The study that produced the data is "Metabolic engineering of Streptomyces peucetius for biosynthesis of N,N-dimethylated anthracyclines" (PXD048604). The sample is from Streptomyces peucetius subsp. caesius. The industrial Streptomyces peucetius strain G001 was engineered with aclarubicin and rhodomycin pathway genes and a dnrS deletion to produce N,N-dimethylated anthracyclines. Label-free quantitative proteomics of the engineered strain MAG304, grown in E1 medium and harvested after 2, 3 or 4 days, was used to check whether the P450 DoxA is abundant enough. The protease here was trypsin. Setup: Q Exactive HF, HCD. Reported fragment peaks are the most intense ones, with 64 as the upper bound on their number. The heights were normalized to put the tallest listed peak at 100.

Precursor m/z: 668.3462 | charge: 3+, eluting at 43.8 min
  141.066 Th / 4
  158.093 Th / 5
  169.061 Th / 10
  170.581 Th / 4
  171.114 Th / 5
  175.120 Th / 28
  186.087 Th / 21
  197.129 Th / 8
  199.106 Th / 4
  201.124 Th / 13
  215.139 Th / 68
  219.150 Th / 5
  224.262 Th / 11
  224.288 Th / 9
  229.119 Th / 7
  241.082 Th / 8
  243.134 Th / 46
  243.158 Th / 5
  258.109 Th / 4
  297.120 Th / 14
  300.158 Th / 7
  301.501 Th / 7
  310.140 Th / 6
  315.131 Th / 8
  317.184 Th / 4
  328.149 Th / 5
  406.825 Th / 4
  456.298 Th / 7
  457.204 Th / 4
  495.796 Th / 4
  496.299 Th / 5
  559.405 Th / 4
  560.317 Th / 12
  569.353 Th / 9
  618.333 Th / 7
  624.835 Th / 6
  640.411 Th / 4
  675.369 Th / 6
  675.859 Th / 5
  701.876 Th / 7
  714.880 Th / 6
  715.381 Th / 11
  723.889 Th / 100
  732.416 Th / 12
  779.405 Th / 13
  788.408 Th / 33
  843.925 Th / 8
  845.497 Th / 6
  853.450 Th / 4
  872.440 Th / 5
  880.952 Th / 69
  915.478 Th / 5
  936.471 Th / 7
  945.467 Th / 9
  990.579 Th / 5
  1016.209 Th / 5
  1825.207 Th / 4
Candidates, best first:
1. LEGQEPTEEQLYAAIRR | 99%
Modified residues: none
Chemical formula: C86H139N25O30
Monoisotopic mass: 2002.0120 Da
Backbone bonds with an ion: 10 of 16
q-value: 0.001
Protein match: Elongation factor G (fusA, A0ABY6IAE1)
Location: 237-253
Neutral mass: 2002.017 Da
Termini: one end was not made by the enzyme
Residues the ladder does not order: Q10-R16
Peak labels:
723.889 y12²⁺
880.952 y15²⁺
215.139 a2
243.134 b2
788.408 y13²⁺
175.120 y1
186.087 GQ internal
297.120 EGQ-H2O internal
779.405 y13-H2O²⁺
560.317 y9²⁺
732.416 y6-NH3
715.381 y12-NH3²⁺
945.467 y16²⁺
569.353 y5-NH3
315.131 EGQ internal
843.925 y14-NH3²⁺
936.471 y16-H2O²⁺
300.158 b3
845.497 y7-NH3
675.369 y11²⁺
310.140 EPT-H2O internal
714.880 y12-H2O²⁺
624.835 y10²⁺
496.299 y8²⁺ isotope
171.114 PT-CO internal
990.579 y8
872.440 y15-NH3²⁺
158.093 y1-NH3
328.149 EPT internal
199.106 PT internal
495.796 y8²⁺
258.109 QE internal